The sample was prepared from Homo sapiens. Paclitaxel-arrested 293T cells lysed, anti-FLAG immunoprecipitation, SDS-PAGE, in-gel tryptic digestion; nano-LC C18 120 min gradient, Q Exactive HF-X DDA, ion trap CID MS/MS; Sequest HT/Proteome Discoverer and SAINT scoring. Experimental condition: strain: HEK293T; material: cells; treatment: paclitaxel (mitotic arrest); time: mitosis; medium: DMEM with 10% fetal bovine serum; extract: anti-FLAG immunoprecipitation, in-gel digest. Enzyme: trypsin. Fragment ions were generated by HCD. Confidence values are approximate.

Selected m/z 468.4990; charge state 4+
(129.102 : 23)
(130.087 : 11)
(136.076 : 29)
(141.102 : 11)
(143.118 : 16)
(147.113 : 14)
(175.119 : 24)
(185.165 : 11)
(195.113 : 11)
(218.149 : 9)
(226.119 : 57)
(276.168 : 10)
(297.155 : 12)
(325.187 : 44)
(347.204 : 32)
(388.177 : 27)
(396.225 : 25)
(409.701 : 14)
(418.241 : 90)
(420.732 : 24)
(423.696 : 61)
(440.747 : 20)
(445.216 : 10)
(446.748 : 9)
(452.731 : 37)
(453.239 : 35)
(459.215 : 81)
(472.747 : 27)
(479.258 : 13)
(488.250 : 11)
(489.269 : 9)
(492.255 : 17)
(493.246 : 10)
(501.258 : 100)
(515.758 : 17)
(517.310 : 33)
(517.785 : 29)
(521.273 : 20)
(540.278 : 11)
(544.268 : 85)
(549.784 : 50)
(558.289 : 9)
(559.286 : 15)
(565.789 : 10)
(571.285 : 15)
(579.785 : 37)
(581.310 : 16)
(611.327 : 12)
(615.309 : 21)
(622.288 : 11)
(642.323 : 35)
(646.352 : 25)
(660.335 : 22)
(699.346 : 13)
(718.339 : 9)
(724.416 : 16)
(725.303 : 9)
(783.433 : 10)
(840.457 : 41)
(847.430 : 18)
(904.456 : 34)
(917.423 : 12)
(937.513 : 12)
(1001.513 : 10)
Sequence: APQVYTIPPPK[+57.0215]EQM[+15.9949]AK (fair)
Observed mass: 1869.967 Da
Peak labels: 129.102 (y1-H2O), 130.087 (y1-NH3), 136.076 (imm. Y), 141.102 (a2), 147.113 (y1), 218.149 (y2), 297.155 (b3), 325.187 (int PQV), 396.225 (b4), 420.732 (y7-CH4SO++), 452.731 (y7++), 488.250 (int PQVY), 492.255 (y8-H2O++), 493.246 (y4), 501.258 (y8++), 517.785 (y9-CH4SO++), 540.278 (int PK[+57.0215]EQ), 549.784 (y9++), 558.289 (y5-CH4SO), 559.286 (b5), 622.288 (y5), 642.323 (b6-H2O), 660.335 (b6), 840.457 (y7-CH4SO), 904.456 (y7), 937.513 (y8-CH4SO), 1001.513 (y8)